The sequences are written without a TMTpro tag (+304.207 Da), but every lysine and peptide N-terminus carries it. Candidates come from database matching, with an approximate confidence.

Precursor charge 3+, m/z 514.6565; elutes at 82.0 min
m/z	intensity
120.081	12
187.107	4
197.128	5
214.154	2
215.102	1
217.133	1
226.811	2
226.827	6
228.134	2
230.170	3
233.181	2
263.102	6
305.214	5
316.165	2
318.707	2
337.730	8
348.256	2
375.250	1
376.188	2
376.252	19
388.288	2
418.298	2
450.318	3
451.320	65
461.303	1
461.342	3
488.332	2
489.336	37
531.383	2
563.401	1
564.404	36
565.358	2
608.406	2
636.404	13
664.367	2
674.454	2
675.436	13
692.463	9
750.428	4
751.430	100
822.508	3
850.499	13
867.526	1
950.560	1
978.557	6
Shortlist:
* ALFDVQIK [near certain]
Modifications: only the fixed ones
Elemental formula: C60[13C]14H122N12[15N]4O18
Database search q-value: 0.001
Peak labels:
120.081  imm. F
187.107  int DV-CO
215.102  int DV
228.134  int VQ
263.102  int FD
305.214  tag ion
348.256  a1
376.188  int LFD
376.252  b1
451.320  y1
461.342  a2
489.336  b2
564.404  y2
608.406  a3
636.404  b3
674.454  y3-H2O
675.436  y3-NH3
692.463  y3
751.430  b4
822.508  a5
850.499  b5
950.560  a6
978.557  b6

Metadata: Proteins were cut into peptides with trypsin. Instrument for these spectra: Orbitrap Fusion Lumos.